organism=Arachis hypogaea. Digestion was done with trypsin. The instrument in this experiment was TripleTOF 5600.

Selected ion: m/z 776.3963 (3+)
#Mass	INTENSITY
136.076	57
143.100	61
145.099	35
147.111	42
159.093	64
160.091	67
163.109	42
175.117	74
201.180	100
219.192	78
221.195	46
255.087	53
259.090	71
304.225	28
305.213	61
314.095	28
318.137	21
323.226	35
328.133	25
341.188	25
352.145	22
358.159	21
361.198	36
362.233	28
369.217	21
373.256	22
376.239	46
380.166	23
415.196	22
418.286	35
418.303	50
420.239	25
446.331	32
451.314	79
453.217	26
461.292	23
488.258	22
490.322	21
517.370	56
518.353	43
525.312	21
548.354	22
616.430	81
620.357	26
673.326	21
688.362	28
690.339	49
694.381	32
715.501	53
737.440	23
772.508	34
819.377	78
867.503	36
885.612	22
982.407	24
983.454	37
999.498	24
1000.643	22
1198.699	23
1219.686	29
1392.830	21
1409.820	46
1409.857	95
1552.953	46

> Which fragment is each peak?
136.076: imm(Y), 159.093: imm(W), 175.117: y1+, 305.213: tag ion, 418.303: b1+, 517.370: b2+, 616.430: b3+, 690.339: y6+, 715.501: b4+, 772.508: b5+, 819.377: y7+, 885.612: b6+, 1000.643: b7+, 1198.699: b9-H2O+

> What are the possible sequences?
[iTRAQ8plex]-IVVVGIDESEYESGNWAR
P(correct): 99%
Not ruled out: none in contention

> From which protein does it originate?
Metal transporter Nramp3 (Ahy_B01g052953, A0A445AQV5), residues 34 to 51; the same sequence is also encoded elsewhere (other genes: 1).

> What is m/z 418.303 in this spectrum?
m/z: 418.303 | Ion: b1+ | Description: the first residue (I), charge 1+